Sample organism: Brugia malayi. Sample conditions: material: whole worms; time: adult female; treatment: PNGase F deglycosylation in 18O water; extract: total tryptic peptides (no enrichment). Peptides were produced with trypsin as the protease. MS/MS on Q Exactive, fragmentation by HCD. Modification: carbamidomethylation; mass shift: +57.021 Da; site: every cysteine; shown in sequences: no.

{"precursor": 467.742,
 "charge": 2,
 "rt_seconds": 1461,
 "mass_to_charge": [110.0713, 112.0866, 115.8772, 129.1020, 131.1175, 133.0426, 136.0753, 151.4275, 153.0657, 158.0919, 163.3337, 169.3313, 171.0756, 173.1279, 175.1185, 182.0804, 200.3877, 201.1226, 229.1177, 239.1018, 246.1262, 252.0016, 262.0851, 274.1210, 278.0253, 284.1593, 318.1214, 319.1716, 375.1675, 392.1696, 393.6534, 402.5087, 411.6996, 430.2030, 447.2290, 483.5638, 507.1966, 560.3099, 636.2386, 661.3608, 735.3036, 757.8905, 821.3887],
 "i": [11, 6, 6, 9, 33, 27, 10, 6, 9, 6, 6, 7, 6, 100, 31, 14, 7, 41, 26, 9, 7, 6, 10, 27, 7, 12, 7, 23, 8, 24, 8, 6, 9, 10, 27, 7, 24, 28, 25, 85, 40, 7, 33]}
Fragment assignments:
m/z 112.0866: R-NH3 immonium
m/z 133.0426: C(cam) immonium
m/z 158.0919: y1-NH3
m/z 175.1185: y1
m/z 246.1262: a2
m/z 274.1210: b2
m/z 319.1716: y3
m/z 375.1675: b3
m/z 430.2030: y4-NH3
m/z 447.2290: y4
m/z 560.3099: y5
m/z 661.3608: y6
m/z 821.3887: y7
Peptide: ICTIQSGR (99%)
Modified residues: only the fixed ones
Chemical formula: C37H67N13O13S
Matched intensity: 39%
Organism: Brugia malayi
Observed mass: 933.469 Da
Residues the ladder does not order: S6-G7